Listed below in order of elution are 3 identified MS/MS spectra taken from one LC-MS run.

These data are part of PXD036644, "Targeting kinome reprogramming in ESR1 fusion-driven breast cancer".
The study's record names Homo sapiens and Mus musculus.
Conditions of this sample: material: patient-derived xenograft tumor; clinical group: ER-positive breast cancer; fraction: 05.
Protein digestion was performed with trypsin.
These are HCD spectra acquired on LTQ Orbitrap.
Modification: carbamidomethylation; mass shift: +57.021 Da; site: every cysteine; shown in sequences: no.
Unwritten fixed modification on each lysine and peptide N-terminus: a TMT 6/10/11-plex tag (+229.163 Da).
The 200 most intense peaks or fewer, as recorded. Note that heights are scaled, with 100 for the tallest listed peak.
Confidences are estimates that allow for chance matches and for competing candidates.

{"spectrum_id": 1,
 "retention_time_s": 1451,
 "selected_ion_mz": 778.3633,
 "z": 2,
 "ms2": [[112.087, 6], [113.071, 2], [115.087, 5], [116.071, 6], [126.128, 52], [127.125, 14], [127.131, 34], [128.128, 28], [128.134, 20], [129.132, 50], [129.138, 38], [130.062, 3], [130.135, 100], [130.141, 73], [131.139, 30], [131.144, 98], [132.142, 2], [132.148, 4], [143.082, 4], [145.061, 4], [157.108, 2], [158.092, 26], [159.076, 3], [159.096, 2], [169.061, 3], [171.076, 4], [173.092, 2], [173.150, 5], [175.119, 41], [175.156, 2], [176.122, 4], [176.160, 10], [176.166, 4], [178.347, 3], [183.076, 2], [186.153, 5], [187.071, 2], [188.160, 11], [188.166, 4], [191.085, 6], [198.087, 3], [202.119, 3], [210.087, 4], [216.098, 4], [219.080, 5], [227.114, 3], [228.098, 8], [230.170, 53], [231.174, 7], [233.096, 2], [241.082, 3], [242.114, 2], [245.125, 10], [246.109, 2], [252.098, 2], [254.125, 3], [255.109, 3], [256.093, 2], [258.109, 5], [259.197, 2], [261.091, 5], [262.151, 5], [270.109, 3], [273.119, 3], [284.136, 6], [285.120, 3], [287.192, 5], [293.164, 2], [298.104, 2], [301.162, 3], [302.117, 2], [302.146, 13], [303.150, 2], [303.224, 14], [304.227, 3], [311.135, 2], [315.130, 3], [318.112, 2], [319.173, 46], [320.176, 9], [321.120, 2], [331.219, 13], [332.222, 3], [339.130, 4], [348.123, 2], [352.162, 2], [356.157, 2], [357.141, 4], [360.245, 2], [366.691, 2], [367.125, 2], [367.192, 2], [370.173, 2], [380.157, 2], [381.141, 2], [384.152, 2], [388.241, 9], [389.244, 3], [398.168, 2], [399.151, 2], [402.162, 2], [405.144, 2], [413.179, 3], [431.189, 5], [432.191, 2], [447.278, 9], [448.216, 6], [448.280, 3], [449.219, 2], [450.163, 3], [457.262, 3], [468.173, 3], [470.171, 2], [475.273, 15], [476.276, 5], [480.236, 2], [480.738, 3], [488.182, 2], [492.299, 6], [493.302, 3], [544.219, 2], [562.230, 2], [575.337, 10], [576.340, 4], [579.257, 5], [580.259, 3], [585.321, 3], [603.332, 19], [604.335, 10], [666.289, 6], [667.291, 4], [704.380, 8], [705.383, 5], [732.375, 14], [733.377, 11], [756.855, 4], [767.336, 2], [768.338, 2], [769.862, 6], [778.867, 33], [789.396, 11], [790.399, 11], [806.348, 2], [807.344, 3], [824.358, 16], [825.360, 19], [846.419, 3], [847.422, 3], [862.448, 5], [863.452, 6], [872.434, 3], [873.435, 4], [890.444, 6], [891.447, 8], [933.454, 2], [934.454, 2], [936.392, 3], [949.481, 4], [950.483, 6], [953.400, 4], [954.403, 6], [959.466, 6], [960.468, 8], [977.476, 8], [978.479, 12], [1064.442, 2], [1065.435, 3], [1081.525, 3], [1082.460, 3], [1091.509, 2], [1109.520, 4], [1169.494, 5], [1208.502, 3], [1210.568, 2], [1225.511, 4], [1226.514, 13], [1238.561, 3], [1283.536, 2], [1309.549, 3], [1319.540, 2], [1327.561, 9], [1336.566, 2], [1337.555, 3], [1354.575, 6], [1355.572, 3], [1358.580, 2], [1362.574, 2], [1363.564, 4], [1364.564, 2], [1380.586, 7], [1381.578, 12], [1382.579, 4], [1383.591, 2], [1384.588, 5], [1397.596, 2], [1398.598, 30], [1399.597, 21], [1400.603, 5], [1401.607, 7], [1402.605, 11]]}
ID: TGSQEGTSMEGSR, 99%
Calculated monoisotopic mass: 1554.7147 Da
Precursor mass error: -1.7 ppm
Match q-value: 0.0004
Annotation: 112.09 (imm. R-NH3) | 126.13 (tag reporter) | 127.13 (tag reporter) | 127.13 (tag reporter) | 128.13 (tag reporter) | 128.13 (tag reporter) | 129.13 (tag reporter) | 129.14 (tag reporter) | 130.14 (tag reporter) | 130.14 (tag reporter) | 131.14 (tag reporter) | 131.14 (tag reporter) | 132.14 (tag reporter 13C) | 132.15 (tag reporter 13C) | 145.06 (GS internal) | 157.11 (y1-H2O) | 158.09 (y1-NH3) | 159.08 (GT internal) | 159.10 (y1-NH3 13C) | 169.06 (EG-H2O internal) | 175.12 (y1) | 176.12 (y1 13C) | 187.07 (EG internal) | 191.09 (SM-CO internal) | 198.09 (SQ-H2O internal) | 216.10 (SQ internal) | 219.08 (SM internal) | 228.10 (GTS-H2O internal) | 230.17 (cleaved tag) | 231.17 (cleaved tag 13C) | 233.10 (ME-CO internal) | 245.13 (y2-NH3) | 246.11 (GTS internal) | 255.11 (GSQ-H2O internal) | 258.11 (QE internal) | 261.09 (ME internal) | 262.15 (y2) | 273.12 (GSQ internal) | 301.16 (y3-H2O) | 302.15 (y3-NH3) | 303.15 (y3-NH3 13C) | 303.22 (a1) | 304.23 (a1 13C) | 315.13 (QEG internal) | 318.11 (MEG internal) | 319.17 (y3) | 320.18 (y3 13C) | 331.22 (b1) | 332.22 (b1 13C) | 348.12 (SME internal) | 360.25 (a2) | 388.24 (b2) | 389.24 (b2 13C) | 402.16 (GSQE internal) | 405.14 (SMEG internal) | 431.19 (y4-NH3) | 432.19 (y4-NH3 13C) | 447.28 (a3) | 448.22 (y4) | 448.28 (a3 13C) | 449.22 (y4 13C) | 457.26 (b3-H2O) | 475.27 (b3) | 476.28 (b3 13C) | 562.23 (y5-NH3) | 575.34 (a4) | 576.34 (a4 13C) | 579.26 (y5) | 580.26 (y5 13C) | 585.32 (b4-H2O) | 603.33 (b4) | 604.34 (b4 13C) | 666.29 (y6) | 667.29 (y6 13C) | 704.38 (a5) | 705.38 (a5 13C) | 732.38 (b5) | 733.38 (b5 13C) | 767.34 (y7) | 768.34 (y7 13C) | 789.40 (b6) | 790.40 (b6 13C) | 806.35 (y8-H2O) | 824.36 (y8) | 862.45 (a7) | 872.43 (b7-H2O) | 890.44 (b7) | 949.48 (a8) | 953.40 (y9) | 959.47 (b8-H2O) | 977.48 (b8) | 1064.44 (y10-NH3) | 1225.51 (y12)

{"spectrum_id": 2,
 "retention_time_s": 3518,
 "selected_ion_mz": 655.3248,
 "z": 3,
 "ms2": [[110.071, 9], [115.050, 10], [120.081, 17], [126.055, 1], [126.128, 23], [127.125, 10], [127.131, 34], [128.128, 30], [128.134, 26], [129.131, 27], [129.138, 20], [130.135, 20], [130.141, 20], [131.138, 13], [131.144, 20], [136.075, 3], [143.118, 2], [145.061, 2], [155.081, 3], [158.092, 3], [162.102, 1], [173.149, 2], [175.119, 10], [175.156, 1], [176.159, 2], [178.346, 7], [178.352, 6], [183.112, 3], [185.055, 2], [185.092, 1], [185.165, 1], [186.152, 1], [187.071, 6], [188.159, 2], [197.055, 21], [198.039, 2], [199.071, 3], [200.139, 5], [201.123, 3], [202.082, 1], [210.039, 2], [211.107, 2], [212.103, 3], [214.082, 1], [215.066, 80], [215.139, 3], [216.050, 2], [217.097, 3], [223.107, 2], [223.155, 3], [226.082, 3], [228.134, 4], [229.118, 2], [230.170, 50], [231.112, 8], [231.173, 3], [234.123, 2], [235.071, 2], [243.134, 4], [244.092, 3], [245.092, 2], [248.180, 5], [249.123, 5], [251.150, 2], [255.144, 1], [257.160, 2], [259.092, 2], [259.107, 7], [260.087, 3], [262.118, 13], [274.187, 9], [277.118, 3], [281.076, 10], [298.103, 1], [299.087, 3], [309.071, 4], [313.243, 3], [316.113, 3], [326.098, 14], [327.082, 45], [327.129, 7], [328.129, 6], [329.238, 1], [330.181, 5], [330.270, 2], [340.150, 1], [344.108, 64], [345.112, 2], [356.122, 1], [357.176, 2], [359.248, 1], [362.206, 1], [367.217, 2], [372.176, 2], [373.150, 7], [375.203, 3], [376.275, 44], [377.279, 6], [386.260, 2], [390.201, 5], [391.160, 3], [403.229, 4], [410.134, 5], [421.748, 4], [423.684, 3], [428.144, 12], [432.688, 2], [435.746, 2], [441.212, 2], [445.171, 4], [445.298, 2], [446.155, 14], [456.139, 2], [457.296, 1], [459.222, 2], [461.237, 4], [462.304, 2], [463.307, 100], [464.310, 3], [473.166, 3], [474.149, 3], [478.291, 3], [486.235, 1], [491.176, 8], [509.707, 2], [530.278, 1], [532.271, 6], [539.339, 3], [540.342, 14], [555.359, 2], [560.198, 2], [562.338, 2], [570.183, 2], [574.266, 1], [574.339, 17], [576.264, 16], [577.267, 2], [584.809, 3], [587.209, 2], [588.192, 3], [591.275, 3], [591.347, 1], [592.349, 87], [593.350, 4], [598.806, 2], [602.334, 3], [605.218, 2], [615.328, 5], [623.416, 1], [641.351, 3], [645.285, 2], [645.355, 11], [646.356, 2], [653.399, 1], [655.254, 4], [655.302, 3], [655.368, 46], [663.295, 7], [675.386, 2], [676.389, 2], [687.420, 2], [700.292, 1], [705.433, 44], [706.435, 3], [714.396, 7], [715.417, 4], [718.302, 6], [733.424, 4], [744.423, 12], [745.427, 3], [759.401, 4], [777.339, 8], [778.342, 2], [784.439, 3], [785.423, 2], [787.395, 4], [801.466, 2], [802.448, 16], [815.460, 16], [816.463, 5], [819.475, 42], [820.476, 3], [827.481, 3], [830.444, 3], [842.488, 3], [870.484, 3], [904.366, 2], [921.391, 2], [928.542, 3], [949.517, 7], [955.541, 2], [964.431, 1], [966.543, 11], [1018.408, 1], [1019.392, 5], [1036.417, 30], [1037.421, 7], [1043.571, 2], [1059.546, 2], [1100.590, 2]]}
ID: CADSNSGDIAVIEEVR, 90%
Calculated monoisotopic mass: 1962.9520 Da
Precursor mass error: +0.3 ppm
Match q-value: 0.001
Annotation: 126.13 (tag reporter) | 127.13 (tag reporter) | 127.13 (tag reporter) | 128.13 (tag reporter) | 128.13 (tag reporter) | 129.13 (tag reporter) | 129.14 (tag reporter) | 130.14 (tag reporter) | 130.14 (tag reporter) | 131.14 (tag reporter) | 131.14 (tag reporter) | 158.09 (y1-NH3) | 175.12 (y1) | 230.17 (cleaved tag) | 231.17 (cleaved tag 13C) | 257.16 (y2-NH3) | 274.19 (y2) | 362.21 (a1) | 390.20 (b1) | 403.23 (y3) | 461.24 (b2) | 532.27 (y4) | 576.26 (b3) | 577.27 (b3 13C) | 645.29 (b4-H2O) | 645.36 (y5) | 646.36 (y5 13C) | 663.30 (b4) | 744.42 (y6) | 745.43 (y6 13C) | 777.34 (b5) | 778.34 (b5 13C) | 815.46 (y7) | 816.46 (y7 13C) | 904.37 (b7-NH3) | 921.39 (b7) | 928.54 (y8) | 1018.41 (b8-H2O) | 1019.39 (b8-NH3) | 1036.42 (b8) | 1037.42 (b8 13C) | 1043.57 (y9) | 1100.59 (y10)

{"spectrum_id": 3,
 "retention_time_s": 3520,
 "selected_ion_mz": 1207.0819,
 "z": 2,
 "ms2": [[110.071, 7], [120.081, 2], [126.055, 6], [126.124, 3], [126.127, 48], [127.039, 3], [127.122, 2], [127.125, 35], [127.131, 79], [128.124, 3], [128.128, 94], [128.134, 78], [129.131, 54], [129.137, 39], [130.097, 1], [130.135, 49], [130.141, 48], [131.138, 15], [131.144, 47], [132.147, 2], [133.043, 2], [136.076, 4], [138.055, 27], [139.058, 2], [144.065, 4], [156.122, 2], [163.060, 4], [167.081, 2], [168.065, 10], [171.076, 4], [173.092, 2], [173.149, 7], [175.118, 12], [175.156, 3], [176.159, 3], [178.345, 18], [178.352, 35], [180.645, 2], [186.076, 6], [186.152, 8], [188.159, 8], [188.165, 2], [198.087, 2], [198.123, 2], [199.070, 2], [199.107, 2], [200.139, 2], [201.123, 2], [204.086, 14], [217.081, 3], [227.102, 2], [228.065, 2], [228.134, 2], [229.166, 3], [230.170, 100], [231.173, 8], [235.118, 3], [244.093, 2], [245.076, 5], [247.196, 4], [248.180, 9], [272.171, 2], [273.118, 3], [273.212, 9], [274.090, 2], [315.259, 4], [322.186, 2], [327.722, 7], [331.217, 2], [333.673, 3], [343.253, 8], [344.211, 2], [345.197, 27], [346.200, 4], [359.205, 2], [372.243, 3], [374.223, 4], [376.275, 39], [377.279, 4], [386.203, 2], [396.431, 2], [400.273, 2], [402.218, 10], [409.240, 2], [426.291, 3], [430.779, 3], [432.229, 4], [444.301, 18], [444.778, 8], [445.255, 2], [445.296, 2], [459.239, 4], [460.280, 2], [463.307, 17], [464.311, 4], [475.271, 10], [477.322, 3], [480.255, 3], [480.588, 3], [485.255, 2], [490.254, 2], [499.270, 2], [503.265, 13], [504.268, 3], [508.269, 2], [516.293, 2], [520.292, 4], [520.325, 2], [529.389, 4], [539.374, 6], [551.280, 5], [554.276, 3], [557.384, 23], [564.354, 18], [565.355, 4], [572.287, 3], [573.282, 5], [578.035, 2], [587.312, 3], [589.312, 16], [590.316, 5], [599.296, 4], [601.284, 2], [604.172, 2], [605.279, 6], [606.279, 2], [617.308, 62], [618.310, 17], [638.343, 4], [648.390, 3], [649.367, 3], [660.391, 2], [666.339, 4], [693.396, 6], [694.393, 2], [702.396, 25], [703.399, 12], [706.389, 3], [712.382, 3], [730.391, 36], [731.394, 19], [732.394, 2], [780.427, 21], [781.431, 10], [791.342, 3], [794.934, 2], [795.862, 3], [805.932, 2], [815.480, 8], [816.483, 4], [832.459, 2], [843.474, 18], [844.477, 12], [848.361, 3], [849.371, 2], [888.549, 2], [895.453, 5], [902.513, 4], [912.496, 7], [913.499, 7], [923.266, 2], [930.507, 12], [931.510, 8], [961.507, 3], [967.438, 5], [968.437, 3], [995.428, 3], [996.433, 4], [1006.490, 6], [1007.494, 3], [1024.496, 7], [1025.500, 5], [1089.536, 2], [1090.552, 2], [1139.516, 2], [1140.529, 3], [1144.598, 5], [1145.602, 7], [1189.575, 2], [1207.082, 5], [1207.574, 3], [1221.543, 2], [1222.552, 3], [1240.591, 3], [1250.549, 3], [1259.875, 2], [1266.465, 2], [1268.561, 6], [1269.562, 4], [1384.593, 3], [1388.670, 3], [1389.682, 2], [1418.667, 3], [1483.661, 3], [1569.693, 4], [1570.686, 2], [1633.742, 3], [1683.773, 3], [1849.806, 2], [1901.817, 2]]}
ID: DGTNLLSVDEDEDSETSK picked at isotope +1, 99%
Calculated monoisotopic mass: 2411.1593 Da
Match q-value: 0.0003
Annotation: 126.12 (tag reporter) | 126.13 (tag reporter) | 127.12 (tag reporter) | 127.13 (tag reporter) | 127.13 (tag reporter) | 128.12 (tag reporter) | 128.13 (tag reporter) | 128.13 (tag reporter) | 129.13 (tag reporter) | 129.14 (tag reporter) | 130.14 (tag reporter) | 130.14 (tag reporter) | 131.14 (tag reporter) | 131.14 (tag reporter) | 132.15 (tag reporter 13C) | 230.17 (cleaved tag) | 231.17 (cleaved tag 13C) | 273.12 (GTN internal) | 345.20 (b1) | 346.20 (b1 13C) | 374.22 (a2) | 376.28 (y1) | 377.28 (y1 13C) | 386.20 (GTNL internal) | 402.22 (b2) | 445.30 (y2-H2O) | 463.31 (y2) | 464.31 (y2 13C) | 475.27 (a3) | 485.26 (b3-H2O) | 503.27 (b3) | 504.27 (b3 13C) | 564.35 (y3) | 565.36 (y3 13C) | 589.31 (a4) | 590.32 (a4 13C) | 599.30 (b4-H2O) | 617.31 (b4) | 618.31 (b4 13C) | 693.40 (y4) | 694.39 (y4 13C) | 702.40 (a5) | 703.40 (a5 13C) | 712.38 (b5-H2O) | 730.39 (b5) | 731.39 (b5 13C) | 732.39 (b5 13C2) | 780.43 (y5) | 781.43 (y5 13C) | 815.48 (a6) | 816.48 (a6 13C) | 843.47 (b6) | 844.48 (b6 13C) | 895.45 (y6) | 902.51 (a7) | 912.50 (b7-H2O) | 913.50 (b7-H2O 13C) | 930.51 (b7) | 931.51 (b7 13C) | 1006.49 (y7-H2O) | 1007.49 (y7-H2O 13C) | 1024.50 (y7) | 1025.50 (y7 13C) | 1139.52 (y8) | 1140.53 (y8 13C) | 1144.60 (b9) | 1145.60 (b9 13C) | 1250.55 (y9-H2O) | 1268.56 (y9) | 1269.56 (y9 13C) | 1388.67 (b11) | 1389.68 (b11 13C) | 1569.69 (y12) | 1570.69 (y12 13C)